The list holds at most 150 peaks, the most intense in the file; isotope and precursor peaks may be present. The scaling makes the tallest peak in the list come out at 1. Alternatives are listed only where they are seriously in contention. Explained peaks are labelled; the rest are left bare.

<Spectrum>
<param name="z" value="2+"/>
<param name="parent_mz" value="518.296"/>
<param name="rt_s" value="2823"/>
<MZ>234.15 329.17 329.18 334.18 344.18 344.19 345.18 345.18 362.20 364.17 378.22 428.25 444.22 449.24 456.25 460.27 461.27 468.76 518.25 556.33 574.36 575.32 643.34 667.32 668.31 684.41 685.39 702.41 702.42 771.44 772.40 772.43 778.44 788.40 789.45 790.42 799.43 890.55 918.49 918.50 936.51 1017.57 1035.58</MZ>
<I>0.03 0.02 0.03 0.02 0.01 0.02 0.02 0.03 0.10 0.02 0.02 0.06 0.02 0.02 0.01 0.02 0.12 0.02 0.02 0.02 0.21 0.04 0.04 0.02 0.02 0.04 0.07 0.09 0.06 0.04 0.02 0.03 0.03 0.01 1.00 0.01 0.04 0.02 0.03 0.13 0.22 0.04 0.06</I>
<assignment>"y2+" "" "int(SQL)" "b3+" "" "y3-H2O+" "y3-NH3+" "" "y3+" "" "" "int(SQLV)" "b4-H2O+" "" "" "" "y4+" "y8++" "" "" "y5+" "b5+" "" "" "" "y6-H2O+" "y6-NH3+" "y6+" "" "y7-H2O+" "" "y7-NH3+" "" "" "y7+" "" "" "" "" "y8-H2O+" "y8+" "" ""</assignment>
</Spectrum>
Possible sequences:
1. VFSQLVQSK: confident
Molecular formula: C47H78N12O14
Theoretical neutral mass: 1034.5760 Da
Intensity explained: 80%
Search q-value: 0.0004
From protein: Capsid and scaffold protein (A0A6M4B771)
Precursor neutral mass: 1034.577 Da

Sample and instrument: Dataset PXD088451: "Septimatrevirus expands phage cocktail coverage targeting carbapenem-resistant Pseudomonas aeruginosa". The proteins were cleaved with trypsin. The peptides were measured on timsTOF HT.